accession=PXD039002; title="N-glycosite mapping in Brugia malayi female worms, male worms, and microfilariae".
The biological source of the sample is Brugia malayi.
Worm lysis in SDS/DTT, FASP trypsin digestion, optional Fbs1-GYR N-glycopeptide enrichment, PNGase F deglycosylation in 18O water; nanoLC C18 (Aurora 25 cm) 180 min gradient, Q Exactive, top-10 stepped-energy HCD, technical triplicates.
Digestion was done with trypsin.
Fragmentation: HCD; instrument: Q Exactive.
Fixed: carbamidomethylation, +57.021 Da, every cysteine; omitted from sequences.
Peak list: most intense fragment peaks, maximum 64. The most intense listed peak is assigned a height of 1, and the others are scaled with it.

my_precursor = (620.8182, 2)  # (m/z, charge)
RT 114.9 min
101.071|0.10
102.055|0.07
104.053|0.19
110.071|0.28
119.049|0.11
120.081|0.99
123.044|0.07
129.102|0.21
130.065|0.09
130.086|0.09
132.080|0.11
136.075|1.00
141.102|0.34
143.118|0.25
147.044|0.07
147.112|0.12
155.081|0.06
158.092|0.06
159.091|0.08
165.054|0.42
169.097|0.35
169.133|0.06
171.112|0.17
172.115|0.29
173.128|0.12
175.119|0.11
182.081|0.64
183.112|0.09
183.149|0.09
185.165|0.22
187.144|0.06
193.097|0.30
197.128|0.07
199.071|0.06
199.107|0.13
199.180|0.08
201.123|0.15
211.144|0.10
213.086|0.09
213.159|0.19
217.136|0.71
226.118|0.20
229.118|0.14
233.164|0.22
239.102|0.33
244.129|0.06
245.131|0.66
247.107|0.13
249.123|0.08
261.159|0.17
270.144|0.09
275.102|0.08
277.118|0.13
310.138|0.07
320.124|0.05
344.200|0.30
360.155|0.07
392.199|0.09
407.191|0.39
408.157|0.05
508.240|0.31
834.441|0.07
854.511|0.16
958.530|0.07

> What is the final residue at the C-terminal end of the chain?
Y, that is, tyrosine.

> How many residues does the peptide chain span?
Length: 11 residues.

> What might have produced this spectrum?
{"MLVLFETPAGY": "99%"}

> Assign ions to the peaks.
ion	m/z
immonium Y	136.075
immonium F	120.081
a2	217.136
b2	245.131
y1	182.081
y4	407.191
internal PA	169.097
internal PA-CO	141.102
y2	239.102
y5	508.240
b3	344.200
internal LF-CO	233.164
internal LV-CO	185.165
internal PAG	226.118
internal LV	213.159
immonium M	104.053
internal TP-CO	171.112
internal LF	261.159
internal FE	277.118
internal TP	199.107
internal TPA	270.144
internal FE-CO	249.123
y3	310.138
b7	834.441
immonium E	102.055

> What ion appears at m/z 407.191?
The ion observed at m/z 407.191 is y4. It represents the last 4 residues (PAGY), charge 1+.